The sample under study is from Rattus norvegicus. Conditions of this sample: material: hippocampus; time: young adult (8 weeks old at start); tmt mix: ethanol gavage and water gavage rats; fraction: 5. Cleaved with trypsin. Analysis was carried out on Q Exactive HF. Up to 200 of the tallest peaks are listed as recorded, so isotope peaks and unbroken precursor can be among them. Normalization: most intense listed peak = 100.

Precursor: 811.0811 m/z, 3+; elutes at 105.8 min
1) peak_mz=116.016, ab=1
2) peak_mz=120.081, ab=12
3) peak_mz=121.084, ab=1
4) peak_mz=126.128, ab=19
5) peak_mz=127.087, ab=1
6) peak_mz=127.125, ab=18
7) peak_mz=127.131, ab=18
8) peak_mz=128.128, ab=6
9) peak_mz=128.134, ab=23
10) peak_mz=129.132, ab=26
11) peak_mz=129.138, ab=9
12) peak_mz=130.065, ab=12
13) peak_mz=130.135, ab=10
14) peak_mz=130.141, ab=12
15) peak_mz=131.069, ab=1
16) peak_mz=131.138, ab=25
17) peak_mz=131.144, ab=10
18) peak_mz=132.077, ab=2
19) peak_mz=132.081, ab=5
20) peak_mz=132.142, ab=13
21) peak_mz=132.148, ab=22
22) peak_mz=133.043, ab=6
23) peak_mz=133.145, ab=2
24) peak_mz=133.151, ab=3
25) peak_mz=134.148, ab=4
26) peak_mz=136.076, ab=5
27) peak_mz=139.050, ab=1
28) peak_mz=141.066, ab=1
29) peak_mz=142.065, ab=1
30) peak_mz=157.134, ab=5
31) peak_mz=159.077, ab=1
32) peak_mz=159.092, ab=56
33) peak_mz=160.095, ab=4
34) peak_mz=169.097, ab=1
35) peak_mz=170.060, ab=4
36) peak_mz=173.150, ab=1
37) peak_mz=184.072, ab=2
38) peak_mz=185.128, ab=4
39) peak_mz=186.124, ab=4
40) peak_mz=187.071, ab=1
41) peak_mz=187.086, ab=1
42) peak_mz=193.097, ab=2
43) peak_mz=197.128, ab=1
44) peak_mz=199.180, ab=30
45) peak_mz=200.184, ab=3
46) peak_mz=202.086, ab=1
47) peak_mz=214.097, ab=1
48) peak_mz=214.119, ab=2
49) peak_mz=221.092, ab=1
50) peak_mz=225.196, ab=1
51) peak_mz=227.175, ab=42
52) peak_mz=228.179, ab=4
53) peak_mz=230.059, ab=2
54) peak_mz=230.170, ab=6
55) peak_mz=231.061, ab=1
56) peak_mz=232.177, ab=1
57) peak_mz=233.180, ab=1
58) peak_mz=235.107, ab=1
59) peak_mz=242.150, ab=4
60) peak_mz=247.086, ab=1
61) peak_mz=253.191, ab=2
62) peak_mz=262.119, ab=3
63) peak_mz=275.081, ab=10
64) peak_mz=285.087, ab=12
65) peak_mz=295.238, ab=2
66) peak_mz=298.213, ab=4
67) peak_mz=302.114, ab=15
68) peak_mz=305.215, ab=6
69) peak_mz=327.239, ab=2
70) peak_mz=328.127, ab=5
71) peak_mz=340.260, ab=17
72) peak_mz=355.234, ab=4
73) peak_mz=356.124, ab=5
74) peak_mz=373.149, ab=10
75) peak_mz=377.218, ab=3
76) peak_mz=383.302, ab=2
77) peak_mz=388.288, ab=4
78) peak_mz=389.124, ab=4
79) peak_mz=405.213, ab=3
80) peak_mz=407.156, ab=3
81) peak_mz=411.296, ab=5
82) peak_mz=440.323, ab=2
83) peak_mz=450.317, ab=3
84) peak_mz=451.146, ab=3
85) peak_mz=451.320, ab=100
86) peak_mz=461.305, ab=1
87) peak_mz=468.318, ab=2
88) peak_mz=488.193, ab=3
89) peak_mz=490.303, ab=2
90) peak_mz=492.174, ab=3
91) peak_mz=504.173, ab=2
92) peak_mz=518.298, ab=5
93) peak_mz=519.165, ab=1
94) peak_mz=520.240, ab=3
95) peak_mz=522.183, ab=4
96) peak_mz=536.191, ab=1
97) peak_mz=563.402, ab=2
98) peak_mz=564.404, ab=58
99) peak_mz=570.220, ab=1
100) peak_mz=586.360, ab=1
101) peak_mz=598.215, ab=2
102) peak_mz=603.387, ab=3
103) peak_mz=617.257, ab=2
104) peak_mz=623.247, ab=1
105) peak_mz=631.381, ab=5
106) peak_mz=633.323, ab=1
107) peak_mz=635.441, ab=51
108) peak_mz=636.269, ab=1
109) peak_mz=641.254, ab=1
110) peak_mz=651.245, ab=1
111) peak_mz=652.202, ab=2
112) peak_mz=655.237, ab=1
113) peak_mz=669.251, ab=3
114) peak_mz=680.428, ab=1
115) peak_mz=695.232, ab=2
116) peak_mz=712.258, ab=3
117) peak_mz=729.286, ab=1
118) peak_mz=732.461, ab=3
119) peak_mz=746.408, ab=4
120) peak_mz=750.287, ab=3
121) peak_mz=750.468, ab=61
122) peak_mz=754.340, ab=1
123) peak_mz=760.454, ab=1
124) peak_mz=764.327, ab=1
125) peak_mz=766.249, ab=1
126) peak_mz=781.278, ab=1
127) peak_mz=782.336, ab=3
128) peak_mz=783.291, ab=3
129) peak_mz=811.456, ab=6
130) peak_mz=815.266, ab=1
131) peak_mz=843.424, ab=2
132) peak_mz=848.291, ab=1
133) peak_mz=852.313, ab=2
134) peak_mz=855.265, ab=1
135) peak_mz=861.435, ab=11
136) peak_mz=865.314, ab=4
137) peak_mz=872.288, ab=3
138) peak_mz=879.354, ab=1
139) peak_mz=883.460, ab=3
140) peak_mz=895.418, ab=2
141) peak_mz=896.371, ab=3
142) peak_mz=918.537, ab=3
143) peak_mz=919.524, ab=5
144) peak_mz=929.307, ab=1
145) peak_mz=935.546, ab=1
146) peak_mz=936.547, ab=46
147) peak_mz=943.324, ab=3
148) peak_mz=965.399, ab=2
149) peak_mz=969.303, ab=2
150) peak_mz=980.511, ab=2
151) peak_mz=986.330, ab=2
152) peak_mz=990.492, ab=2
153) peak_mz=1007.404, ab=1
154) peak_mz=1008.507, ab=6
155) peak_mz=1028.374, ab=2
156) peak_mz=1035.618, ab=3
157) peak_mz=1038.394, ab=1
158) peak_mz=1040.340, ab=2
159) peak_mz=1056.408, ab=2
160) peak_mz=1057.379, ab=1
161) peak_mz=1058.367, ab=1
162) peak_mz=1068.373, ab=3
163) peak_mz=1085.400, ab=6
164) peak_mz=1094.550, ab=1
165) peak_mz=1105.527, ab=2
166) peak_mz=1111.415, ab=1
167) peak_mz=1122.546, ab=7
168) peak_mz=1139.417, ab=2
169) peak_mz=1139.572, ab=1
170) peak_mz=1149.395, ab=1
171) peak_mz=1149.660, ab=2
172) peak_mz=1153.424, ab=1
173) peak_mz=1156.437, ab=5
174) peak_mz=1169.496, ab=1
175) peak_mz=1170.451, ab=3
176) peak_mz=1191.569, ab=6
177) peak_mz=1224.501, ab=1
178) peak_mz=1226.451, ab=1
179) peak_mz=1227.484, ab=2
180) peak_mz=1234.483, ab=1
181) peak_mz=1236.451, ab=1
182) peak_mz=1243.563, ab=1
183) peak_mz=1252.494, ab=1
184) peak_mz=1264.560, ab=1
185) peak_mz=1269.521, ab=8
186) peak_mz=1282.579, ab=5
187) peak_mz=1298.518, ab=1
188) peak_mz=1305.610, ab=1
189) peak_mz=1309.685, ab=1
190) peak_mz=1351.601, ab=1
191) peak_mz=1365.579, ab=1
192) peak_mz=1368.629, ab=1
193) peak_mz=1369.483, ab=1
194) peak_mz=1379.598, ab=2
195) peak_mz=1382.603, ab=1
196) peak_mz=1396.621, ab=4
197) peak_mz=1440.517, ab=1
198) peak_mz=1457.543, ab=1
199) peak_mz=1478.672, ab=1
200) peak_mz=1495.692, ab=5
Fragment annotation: 451.320 = y1+ +K[TMTpro], 564.404 = y2+ +L, 635.441 = y3+ +A, 750.468 = y4+ +D, 936.547 = y5+ +W, 1035.618 = y6+ +V, 1149.660 = y7+ +N, 1309.685 = y8+ +C[Carbamidomethyl], 843.424 = y11++ +DFN, 227.175 = b2+ +LL, 340.260 = b3+ +L, 411.296 = b4+ +A, 468.318 = b5+ +G, 631.381 = b6+ +Y, 746.408 = b7+ +D, 861.435 = b8+ +D, 1008.507 = b9+ +F, 1122.546 = b10+ +N, 1282.579 = b11+ +C[Carbamidomethyl], 1396.621 = b12+ +N, 1495.692 = b13+ +V, 732.461 = y4-H2O+, 918.537 = y5-H2O+, 919.524 = y5-NH3+, 990.492 = b9-H2O+, 1105.527 = b10-NH3+, 1264.560 = b11-H2O+, 1379.598 = b12-NH3+, 1478.672 = b13-NH3+, 199.180 = a2+, 383.302 = a4+, 440.323 = a5+, 603.387 = a6+, 980.511 = a9+, 1094.550 = a10+, 1368.629 = a12+, 157.134 = int. LA-CO, 159.077 = int. DA-CO, 185.128 = int. LA, 186.124 = int. NV-CO, 187.071 = int. DA, 193.097 = int. GY-CO, 214.119 = int. NV, 221.092 = int. GY, 231.061 = int. DD, 242.150 = int. LAG, 247.086 = int. NC[Carbamidomethyl]-CO, 262.119 = int. FN, 275.081 = int. NC[Carbamidomethyl], 298.213 = int. LLA, 302.114 = int. WD, 355.234 = int. LLAG, 373.149 = int. WDA, 389.124 = int. NC[Carbamidomethyl]N, 405.213 = int. LAGY, 407.156 = int. AGYD, 451.146 = int. GYDD, 488.193 = int. NC[Carbamidomethyl]NV, 492.174 = int. DDFN, 536.191 = int. FNC[Carbamidomethyl]N, 120.081 = Imm-F, 133.043 = Imm-C(cam), 136.076 = Imm-Y, 159.092 = Imm-W, 305.215 = intact tag, 126.128 = reporter ion, 127.125 = reporter ion, 127.131 = reporter ion, 128.128 = reporter ion, 128.134 = reporter ion, 129.132 = reporter ion, 129.138 = reporter ion, 130.135 = reporter ion, 130.141 = reporter ion, 131.138 = reporter ion, 131.144 = reporter ion, 132.142 = reporter ion, 132.148 = reporter ion, 133.145 = reporter ion, 133.151 = reporter ion, 134.148 = reporter ion, 121.084 = Imm-F isotope, 160.095 = Imm-W isotope, 200.184 = a2+ isotope, 228.179 = b2+ isotope
Likeliest peptide: LLLAGYDDFNC[Carbamidomethyl]NVWDALK[TMTpro], very high
Formula: C105[13C]7H168N24[15N]2O32S; Monoisotopic mass: 2430.2214 Da; Explained intensity: 79%; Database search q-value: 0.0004